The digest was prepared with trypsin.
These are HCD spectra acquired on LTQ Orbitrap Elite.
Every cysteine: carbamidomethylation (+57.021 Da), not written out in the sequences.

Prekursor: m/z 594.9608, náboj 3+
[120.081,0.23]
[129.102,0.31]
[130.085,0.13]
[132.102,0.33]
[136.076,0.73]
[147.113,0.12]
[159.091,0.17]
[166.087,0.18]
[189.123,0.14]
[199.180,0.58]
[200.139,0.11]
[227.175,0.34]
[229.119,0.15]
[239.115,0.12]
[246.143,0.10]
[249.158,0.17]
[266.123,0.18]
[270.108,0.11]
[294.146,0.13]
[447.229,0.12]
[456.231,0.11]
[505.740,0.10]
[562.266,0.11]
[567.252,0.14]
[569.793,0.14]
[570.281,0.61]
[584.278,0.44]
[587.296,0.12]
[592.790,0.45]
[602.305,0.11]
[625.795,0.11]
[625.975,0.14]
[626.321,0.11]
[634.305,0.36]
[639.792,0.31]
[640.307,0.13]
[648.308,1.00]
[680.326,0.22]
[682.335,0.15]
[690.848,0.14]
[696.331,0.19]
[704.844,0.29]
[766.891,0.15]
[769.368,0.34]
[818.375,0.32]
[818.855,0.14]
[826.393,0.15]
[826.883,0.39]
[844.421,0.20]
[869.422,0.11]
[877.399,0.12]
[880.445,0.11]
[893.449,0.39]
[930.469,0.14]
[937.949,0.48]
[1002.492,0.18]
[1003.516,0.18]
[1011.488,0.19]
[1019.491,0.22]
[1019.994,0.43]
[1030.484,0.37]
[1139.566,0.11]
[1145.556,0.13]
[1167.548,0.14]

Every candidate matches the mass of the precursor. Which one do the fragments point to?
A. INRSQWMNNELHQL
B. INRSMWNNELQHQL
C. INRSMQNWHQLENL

Chosen: C (INRSMQNWHQLENL).

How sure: near certain, 99%
Fragment ions: y1 132.102 | W immonium 159.091 | a2 200.139 | y2-NH3 229.119 | y2 246.143 | b9 2+ 584.278 | b5 602.305 | b10-NH3 2+ 639.792 | b10 2+ 648.308 | b11-NH3 2+ 696.331 | b11 2+ 704.844 | b12 2+ 769.368 | b13 2+ 826.393 | y13-NH3 2+ 826.883 | b7 844.421 | a8 1002.492 | b8 1030.484 | b9 1167.548